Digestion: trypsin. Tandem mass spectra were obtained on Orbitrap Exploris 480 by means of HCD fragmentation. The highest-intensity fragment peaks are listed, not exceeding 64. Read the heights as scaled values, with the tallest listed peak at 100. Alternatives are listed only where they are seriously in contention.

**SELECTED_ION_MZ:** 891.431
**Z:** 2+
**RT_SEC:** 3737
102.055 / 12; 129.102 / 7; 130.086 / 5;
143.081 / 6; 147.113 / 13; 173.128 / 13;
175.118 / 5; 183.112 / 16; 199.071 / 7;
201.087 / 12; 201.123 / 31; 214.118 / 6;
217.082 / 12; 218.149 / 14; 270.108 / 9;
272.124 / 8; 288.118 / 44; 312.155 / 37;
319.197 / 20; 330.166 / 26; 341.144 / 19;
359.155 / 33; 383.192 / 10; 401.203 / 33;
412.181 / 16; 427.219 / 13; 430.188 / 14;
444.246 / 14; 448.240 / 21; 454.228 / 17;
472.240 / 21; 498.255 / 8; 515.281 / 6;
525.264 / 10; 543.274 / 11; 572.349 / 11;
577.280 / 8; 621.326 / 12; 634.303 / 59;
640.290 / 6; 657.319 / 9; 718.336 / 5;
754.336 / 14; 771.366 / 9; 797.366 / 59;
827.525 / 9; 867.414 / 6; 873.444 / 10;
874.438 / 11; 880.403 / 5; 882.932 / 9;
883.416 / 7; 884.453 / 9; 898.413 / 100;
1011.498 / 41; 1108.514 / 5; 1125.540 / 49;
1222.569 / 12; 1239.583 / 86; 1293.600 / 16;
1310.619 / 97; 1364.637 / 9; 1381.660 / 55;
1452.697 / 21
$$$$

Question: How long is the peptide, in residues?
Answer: 17 residues in total.

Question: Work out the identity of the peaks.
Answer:
147.113 → y1
218.149 → y2
319.197 → y3
448.240 → y4
577.280 → y5
634.303 → y6
797.366 → y7
898.413 → y8
1011.498 → y9
1125.540 → y10
1239.583 → y11
1310.619 → y12
1381.660 → y13
1452.697 → y14
201.123 → b2
330.166 → b3
401.203 → b4
472.240 → b5
543.274 → b6
657.319 → b7
771.366 → b8
884.453 → b9
129.102 → y1-H2O
130.086 → y1-NH3
880.403 → y8-H2O
1108.514 → y10-NH3
1293.600 → y12-NH3
1364.637 → y13-NH3
718.336 → y14-NH3++
183.112 → b2-H2O
312.155 → b3-H2O
383.192 → b4-H2O
454.228 → b5-H2O
525.264 → b6-H2O
640.290 → b7-NH3
754.336 → b8-NH3
867.414 → b9-NH3
173.128 → a2
444.246 → a5
515.281 → a6
143.081 → internal AA
199.071 → internal SE-H2O
201.087 → internal EA
214.118 → internal AAA
217.082 → internal SE
270.108 → internal SEA-H2O
272.124 → internal EAA
288.118 → internal SEA
359.155 → internal SEAA
102.055 → immonium E

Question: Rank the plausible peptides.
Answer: LSEAAANNLTYGEETAK
Conf.: 99%

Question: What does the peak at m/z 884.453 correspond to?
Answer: m/z 884.453 corresponds to b9, i.e. the first 9 residues (LSEAAANNL), charge 1+.

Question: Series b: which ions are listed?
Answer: b2, b3, b4, b5, b6, b7, b8 and b9.